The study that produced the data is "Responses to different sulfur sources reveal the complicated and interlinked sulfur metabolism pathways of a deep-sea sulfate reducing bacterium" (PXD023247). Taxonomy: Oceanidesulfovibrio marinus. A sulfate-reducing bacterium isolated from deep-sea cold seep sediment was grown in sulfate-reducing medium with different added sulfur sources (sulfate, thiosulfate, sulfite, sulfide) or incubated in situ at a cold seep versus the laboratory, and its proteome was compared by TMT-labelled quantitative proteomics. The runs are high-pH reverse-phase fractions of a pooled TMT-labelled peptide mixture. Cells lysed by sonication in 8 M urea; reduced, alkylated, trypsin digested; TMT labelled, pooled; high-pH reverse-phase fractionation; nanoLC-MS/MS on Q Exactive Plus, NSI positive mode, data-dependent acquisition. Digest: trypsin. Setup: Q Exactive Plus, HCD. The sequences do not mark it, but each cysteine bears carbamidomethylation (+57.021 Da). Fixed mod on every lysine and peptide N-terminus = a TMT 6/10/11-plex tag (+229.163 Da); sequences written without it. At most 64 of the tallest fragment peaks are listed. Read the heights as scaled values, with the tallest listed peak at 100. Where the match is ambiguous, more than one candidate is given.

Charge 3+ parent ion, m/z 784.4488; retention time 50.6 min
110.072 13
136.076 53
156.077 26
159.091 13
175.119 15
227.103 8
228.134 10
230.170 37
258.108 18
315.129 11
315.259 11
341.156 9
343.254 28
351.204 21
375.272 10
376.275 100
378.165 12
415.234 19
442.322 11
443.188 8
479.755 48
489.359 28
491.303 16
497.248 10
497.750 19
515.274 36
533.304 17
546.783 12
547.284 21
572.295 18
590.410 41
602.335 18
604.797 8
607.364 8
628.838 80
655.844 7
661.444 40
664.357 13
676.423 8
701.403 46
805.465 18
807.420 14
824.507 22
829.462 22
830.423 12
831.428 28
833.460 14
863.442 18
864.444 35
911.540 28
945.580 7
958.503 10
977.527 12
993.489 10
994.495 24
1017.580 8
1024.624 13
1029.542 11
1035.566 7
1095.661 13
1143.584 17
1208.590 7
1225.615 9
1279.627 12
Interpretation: ATEAVQEANIALSYATIK
Probability: 99%
Mods: only the fixed ones
Elemental formula: C99[13C]8H177N23[15N]2O33
Calculated mass: 2350.3150 Da
Error: +4.1 ppm
Matched intensity: 40%
Backbone bonds with an ion: 14 of 17
Observed mass: 2350.325 Da
Assigned peaks: 136.076 imm Y | 230.170 whole tag | 315.129 int EAN | 376.275 y1 | 443.188 int QEAN | 489.359 y2 | 590.410 y3 | 602.335 b4 | 661.444 y4 | 701.403 b5 | 824.507 y5 | 829.462 b6 | 911.540 y6 | 958.503 b7 | 1024.624 y7 | 1029.542 b8 | 1095.661 y8 | 1143.584 b9